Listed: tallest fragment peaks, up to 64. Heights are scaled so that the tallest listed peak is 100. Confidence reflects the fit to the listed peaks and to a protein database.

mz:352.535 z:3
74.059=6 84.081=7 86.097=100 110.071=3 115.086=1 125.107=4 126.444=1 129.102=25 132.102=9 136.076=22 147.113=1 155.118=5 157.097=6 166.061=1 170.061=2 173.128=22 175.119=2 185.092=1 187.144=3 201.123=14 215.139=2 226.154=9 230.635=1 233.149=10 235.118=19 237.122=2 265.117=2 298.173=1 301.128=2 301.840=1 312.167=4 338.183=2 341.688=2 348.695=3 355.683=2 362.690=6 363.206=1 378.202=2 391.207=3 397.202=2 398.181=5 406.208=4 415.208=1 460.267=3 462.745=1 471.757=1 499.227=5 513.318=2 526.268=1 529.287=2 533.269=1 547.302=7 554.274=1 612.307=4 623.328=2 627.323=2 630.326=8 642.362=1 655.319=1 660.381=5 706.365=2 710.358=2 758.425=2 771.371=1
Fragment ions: 74.06: T immonium, 84.08: K-NH3 immonium, 86.10: L/I immonium, 110.07: H immonium, 132.10: y_1, 136.08: Y immonium, 157.10: internal SP-CO, 173.13: a_2, 185.09: internal SP, 201.12: b_2, 215.14: y_2-H2O, 226.15: internal PK, 233.15: y_2, 235.12: internal PH, 237.12: internal YT-CO, 265.12: internal YT, 298.17: b_3, 301.13: internal HY, 378.20: y_3-H2O, 398.18: internal PHY, 460.27: internal PKPH, 462.75: b_8++, 471.76: y_8++, 499.23: internal PHYT, 533.27: y_4, 612.31: y_5-H2O, 623.33: internal PKPHY, 630.33: y_5, 642.36: b_6-H2O, 660.38: b_6, 758.43: y_6
Proposed sequence: LSPKPHYTL - near certain, 99%
PTMs: none
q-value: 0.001
From protein: Eukaryotic translation initiation factor 3 subunit J (HCR1, A0A8S8ZQS6)
Cleavage: one end was not made by the enzyme
Order not fixed by the main ion series: none

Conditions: The sample is from Sordaria macrospora. Peptides were generated by digestion with trypsin.